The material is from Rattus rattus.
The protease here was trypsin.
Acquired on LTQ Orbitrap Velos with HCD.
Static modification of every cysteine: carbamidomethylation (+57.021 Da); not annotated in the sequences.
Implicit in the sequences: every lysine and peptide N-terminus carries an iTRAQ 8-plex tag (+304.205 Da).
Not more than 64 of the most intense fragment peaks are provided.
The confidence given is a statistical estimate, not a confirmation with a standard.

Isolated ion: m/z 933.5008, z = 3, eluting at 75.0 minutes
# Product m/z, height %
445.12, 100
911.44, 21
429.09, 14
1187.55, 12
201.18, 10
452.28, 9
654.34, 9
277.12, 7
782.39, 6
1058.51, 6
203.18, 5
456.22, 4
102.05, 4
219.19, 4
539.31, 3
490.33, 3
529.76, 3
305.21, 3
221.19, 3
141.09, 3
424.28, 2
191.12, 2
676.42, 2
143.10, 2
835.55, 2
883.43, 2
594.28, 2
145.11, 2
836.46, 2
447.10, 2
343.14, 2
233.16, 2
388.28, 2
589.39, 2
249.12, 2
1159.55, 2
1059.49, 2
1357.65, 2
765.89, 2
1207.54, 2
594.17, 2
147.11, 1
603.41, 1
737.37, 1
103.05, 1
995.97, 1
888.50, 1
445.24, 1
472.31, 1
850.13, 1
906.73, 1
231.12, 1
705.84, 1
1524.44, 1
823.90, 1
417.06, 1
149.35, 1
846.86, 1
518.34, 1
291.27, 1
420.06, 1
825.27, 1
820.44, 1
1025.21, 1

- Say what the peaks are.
  835.55: y5 | 452.28: b1 +F | 539.31: b2 +S | 654.34: b3 +D | 782.39: b4 +Q | 911.44: b5 +E | 1058.51: b6 +F | 1187.55: b7 +E | 1357.65: b9 +VA | 102.05: y1-18 | 883.43: a5 | 1159.55: a7 | 589.39: VGK internal | 603.41: GKL internal | 676.42: SVGK internal | 305.21: cleaved tag | 1059.49: b6 iso1

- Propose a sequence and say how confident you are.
  1) FSDQEFEVAFLCSVGKLLT - very strong

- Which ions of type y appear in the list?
  y5.